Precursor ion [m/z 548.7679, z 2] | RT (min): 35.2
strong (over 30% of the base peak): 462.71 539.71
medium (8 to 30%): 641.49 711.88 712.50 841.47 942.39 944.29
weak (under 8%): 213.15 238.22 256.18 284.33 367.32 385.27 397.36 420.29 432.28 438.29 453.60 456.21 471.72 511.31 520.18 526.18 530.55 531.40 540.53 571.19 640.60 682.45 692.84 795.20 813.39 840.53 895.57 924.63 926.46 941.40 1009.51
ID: GPTEADELMK(+6.02)
Estimated confidence: 99%
Modifications: a heavy SILAC label on K10; Elemental formula: C39[13C]6H75N11O18S; Calculated monoisotopic mass: 1095.5214 Da; Bonds covered: 7 of 9; Protein match: Glucose-6-phosphate 1-dehydrogenase X (G6pdx, Q00612); Neutral mass: 1095.521 Da; Residues whose order the peaks leave open: G1-P2, E7-L8
Assigned peaks: 256.18 [b3] | 284.33 [y2] | 367.32 [b4-H2O] | 385.27 [b4] | 438.29 [b5-H2O] | 456.21 [b5] | 462.71 [y8-H2O 2+] | 471.72 [y8 2+] | 526.18 [y4] | 539.71 [precursor-H2O 2+] | 571.19 [b6] | 641.49 [y5] | 712.50 [y6] | 795.20 [b8-H2O] | 813.39 [b8] | 841.47 [y7] | 926.46 [b9-H2O] | 942.39 [y8] | 944.29 [b9]

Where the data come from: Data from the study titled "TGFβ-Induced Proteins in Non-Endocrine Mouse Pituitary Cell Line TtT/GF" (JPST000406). This sample is of Mus musculus origin. Sample conditions: strain: TtT/GF; material: cultured cells; silac mix: vehicle (light) and SB431542 TGFβ receptor I inhibitor (heavy); fraction: fraction 2. Protease for the digest: trypsin. Spectra from LTQ Orbitrap. Fragment m/z values are accurate only to about 0.5.